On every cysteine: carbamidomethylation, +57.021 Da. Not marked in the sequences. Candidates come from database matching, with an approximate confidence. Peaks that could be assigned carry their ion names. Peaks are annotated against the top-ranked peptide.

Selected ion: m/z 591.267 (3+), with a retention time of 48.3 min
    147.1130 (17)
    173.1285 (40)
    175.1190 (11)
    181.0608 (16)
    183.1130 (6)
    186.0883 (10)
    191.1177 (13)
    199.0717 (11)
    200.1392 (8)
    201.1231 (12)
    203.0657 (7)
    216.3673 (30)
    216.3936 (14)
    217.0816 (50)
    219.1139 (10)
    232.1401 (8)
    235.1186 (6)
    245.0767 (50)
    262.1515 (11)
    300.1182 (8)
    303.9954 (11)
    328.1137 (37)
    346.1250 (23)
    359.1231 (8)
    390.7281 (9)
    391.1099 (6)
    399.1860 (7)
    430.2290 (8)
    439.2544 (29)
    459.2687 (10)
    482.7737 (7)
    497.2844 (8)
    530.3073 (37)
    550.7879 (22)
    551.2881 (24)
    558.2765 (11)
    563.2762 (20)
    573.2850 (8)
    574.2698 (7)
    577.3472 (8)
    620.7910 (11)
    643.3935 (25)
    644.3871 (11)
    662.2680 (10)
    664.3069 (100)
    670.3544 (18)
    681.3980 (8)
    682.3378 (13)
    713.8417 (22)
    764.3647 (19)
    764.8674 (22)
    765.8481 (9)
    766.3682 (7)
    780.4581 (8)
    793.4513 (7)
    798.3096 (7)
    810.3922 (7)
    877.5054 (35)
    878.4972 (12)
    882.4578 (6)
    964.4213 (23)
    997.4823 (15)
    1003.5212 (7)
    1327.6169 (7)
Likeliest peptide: unassigned
Neutral mass: 1770.779 Da

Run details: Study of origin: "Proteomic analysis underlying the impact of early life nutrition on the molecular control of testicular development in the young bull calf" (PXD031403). Sample organism: Bos taurus. Sample conditions: material: testes parenchyma. Protein digestion was performed with trypsin. Peptides were fragmented with HCD and the spectra were recorded on Q Exactive.